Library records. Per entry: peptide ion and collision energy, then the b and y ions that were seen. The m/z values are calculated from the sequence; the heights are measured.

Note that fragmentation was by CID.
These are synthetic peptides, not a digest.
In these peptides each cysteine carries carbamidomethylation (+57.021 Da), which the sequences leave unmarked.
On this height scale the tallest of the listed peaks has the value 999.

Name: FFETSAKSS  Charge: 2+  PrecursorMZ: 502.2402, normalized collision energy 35
193.082 50 y2+
295.144 400 b2+
321.177 50 y3+
355.172 20 y7++
392.214 110 y4+
406.203 30 b7++
424.187 190 b3+
428.706 30 y8++
449.719 350 b8++
479.246 210 y5+
525.234 70 b4+
580.294 380 y6+
612.266 50 b5+
683.304 70 b6+
709.336 999 y7+
811.398 140 b7+
856.405 70 y8+
898.430 90 b8+

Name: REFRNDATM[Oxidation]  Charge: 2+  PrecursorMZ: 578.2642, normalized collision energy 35
286.151 61 b2+
338.138 30 y3+
352.185 30 b5++
409.699 999 b6++
445.217 61 b7++
495.741 151 b8++
870.377 61 y7+

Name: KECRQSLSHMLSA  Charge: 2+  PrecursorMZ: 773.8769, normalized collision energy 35
421.212 10 y4+
558.270 120 y5+
563.775 150 b9++
565.293 30 y10++
574.277 110 b4+
629.295 659 b10++
645.302 150 y6+
685.837 999 b11++
702.335 70 b5+
709.829 120 y12++
729.353 679 b12++
758.387 60 y7+
789.367 20 b6+
845.419 20 y8+
902.451 130 b7+
973.477 20 y9+
989.483 70 b8+
1126.542 80 b9+
1129.578 20 y10+
1289.609 40 y11+
1418.651 30 y12+

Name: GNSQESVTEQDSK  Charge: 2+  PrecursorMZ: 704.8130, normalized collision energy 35
234.145 110 y2+
259.104 30 b3+
349.172 170 y3+
387.162 70 b4+
477.230 330 y4+
516.205 230 b5+
575.765 90 y10++
603.237 60 b6+
606.273 380 y5+
619.281 210 y11++
676.302 10 y12++
707.321 40 y6+
803.353 70 b8+
806.389 320 y7+
893.421 999 y8+
932.396 110 b9+
1022.464 519 y9+
1060.454 100 b10+
1150.522 90 y10+
1175.481 160 b11+
1237.554 30 y11+
1262.513 40 b12+

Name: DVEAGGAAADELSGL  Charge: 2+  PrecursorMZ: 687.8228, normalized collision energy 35
215.103 42 b2+
276.155 85 y3+
344.145 128 b3+
389.239 106 y4+
415.182 106 b4+
472.204 128 b5+
518.282 106 y5+
529.225 255 b6+
600.262 574 b7+
633.309 425 y6+
671.299 383 b8+
704.346 340 y7+
742.337 446 b9+
775.383 999 y8+
846.420 128 y9+
857.364 170 b10+
903.442 85 y10+
960.463 255 y11+
986.406 149 b11+
1031.500 276 y12+
1099.490 319 b12+
1160.543 42 y13+
1186.522 276 b13+
1243.544 106 b14+

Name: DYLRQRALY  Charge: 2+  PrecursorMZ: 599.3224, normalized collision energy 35
279.098 20 b2+
403.735 20 y6++
416.725 60 b6++
452.243 50 b7++
460.277 150 y7++
508.785 40 b8++
522.303 20 y4+
541.809 999 y8++
548.283 20 b4+
650.362 40 y5+
903.480 10 b7+

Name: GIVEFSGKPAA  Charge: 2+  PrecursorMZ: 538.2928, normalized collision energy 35
171.113 70 b2+
258.145 639 y3+
265.650 20 y6++
270.181 190 b3+
339.184 50 y7++
386.240 160 y4+
399.224 300 b4+
403.706 80 y8++
409.724 80 b8++
443.261 709 y5+
453.240 450 y9++
458.250 110 b9++
493.769 370 b10++
509.782 559 y10++
530.293 999 y6+
546.292 160 b5+
633.324 579 b6+
677.362 579 y7+
690.346 180 b7+
806.404 380 y8+
818.441 899 b8+
905.473 130 y9+
986.531 60 b10+